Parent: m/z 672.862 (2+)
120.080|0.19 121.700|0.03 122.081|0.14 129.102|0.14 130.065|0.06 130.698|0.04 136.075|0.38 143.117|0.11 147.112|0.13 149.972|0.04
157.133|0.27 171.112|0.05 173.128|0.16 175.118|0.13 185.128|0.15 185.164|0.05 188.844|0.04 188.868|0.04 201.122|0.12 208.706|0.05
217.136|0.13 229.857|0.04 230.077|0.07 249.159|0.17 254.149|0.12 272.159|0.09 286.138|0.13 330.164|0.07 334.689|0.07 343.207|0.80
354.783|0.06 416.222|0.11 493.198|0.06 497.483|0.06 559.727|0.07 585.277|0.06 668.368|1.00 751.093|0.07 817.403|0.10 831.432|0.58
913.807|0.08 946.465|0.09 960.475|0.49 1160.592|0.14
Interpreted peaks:
- 175.118: y1
- 343.207: y3
- 668.368: y6
- 334.689: y6²⁺
- 831.432: y7
- 416.222: y7²⁺
- 960.475: y8
- 1160.592: y10
- 185.128: b2
- 272.159: b3
- 254.149: b3-H2O
- 157.133: a2
- 173.128: internal LS-CO
- 201.122: internal LS
- 330.164: internal SIE
- 136.075: imm(Y)
Ranking:
  ALSIEYPIDPAR (confident)
PTMs: none | Molecular formula: C61H97N15O19 | Share of listed intensity explained: 67% | Bonds covered: 7 of 11 | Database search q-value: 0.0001 | Measured neutral mass: 1343.709 Da | Order taken from the database: A1-L2, P7-D9, P10-A11

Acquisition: Species sampled: Arabidopsis thaliana. The sample: strain: Col-0; extract: anti-YFP co-immunoprecipitate. Protein digestion was performed with trypsin. Spectra from Q Exactive. Charge deconvolution was applied to those fragments whose charge was readable.